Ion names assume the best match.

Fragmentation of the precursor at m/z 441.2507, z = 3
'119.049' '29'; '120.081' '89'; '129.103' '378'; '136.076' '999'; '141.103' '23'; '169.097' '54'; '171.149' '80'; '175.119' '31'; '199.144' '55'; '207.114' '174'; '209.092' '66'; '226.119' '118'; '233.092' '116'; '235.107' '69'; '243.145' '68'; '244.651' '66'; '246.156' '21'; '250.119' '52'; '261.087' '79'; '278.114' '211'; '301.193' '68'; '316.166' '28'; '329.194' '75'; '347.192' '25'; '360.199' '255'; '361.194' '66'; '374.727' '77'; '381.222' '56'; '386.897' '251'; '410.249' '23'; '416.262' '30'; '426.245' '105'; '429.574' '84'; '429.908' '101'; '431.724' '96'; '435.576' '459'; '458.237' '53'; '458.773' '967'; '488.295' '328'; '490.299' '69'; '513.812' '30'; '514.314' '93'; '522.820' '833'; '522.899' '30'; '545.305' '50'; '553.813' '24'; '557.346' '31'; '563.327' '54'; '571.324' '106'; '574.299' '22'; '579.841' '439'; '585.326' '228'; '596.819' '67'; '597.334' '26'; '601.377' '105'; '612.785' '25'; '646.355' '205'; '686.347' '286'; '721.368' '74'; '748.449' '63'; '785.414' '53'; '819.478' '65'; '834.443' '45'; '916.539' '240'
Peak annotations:
175.119: y1+
246.156: y2+
360.199: y3+
488.295: y4+
244.651: y4++
601.377: y5+
301.193: y5++
748.449: y6+
374.727: y6++
819.478: y7+
410.249: y7++
916.539: y8+
458.773: y8++
522.820: y9++
579.841: y10++
386.897: y10+++
278.114: b2+
574.299: b5+
721.368: b6+
571.324: y10-NH3++
261.087: b2-NH3+
250.119: a2+
435.576: p-NH3+++
141.103: int PA-CO
169.097: int PA
243.145: int NK
316.166: int PAF
557.346: int PAFLK
120.081: imm(F)
136.076: imm(Y)
Leading candidate: YNKPAFLKNAR (0.99)
Modified residues: none
Calculated monoisotopic mass: 1320.7303 Da
Precursor mass error: +0.0 ppm
Bond coverage: 10 of 10
Species: Homo sapiens
Observed mass: 1320.730 Da
Order not fixed by the main ion series: none

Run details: The sample was prepared from Homo sapiens. Protease for the digest: trypsin. Precursor fragmentation: HCD.